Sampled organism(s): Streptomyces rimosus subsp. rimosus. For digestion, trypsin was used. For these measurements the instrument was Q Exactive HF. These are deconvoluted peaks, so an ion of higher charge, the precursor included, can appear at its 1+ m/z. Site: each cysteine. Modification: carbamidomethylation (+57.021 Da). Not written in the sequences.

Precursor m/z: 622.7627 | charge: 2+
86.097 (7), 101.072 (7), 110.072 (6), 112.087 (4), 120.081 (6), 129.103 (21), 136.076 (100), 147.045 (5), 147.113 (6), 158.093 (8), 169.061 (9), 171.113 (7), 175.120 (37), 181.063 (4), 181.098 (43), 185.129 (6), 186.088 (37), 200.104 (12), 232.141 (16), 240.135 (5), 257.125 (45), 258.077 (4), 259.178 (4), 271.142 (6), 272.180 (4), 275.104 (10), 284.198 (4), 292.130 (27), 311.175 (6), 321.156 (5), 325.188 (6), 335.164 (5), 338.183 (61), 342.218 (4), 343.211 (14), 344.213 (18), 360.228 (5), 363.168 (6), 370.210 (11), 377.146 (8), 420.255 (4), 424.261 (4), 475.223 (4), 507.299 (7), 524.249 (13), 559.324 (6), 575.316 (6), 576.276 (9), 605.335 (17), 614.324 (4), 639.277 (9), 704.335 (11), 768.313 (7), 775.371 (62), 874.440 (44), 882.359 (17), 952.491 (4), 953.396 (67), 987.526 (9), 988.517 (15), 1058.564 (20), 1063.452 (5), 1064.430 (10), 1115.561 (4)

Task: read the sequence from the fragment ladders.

Since the precursor at m/z 622.7627 has charge 2+, its neutral mass is 1243.511 Da.

The y-ion series, read from the C-terminus, with a start of 19.018 (water plus a proton):
y1 175.120: +156.102 = R
y2 338.183: +163.063 = Y
y ion 524.249: +186.066 = a gap that fits W, or A + D, or E + G (order open)
y ion 639.277: +115.028 = D
y ion 768.313: +129.036 = E
y ion 882.359: +114.046 = N
y ion 953.396: +71.037 = A
Beyond the last y ion, up to the whole peptide (MH+): 291.12 = a gap that fits Q + Y (order open)

b series (read from the N-terminus; start 1.007, a proton):
b2 292.130: +291.123 = a gap that fits Q + Y (order open)
b3 363.168: +71.038 = A

These singly charged ions give only part of the sequence: <291.123>ANED<186.066>YR.

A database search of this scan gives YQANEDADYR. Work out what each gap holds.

YQ weighs 291.122, for the gap of 291.123.
AD weighs 186.064, for the gap of 186.066.
Whole peptide: calculated 1243.511 Da, measured 1243.511.

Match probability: 0.99
Annotated peaks: immonium Q at 101.072; immonium R-NH3 at 112.087; immonium Y at 136.076; y1-NH3 at 158.093; y1 at 175.120; int(AN) at 186.088; int(QA) at 200.104; b2-NH3 at 275.104; b2 at 292.130; y2-NH3 at 321.156; y2 at 338.183; b3 at 363.168; y4 at 524.249; y5 at 639.277; y6 at 768.313; y7 at 882.359; y8 at 953.396; y9-H2O at 1063.452; y9-NH3 at 1064.430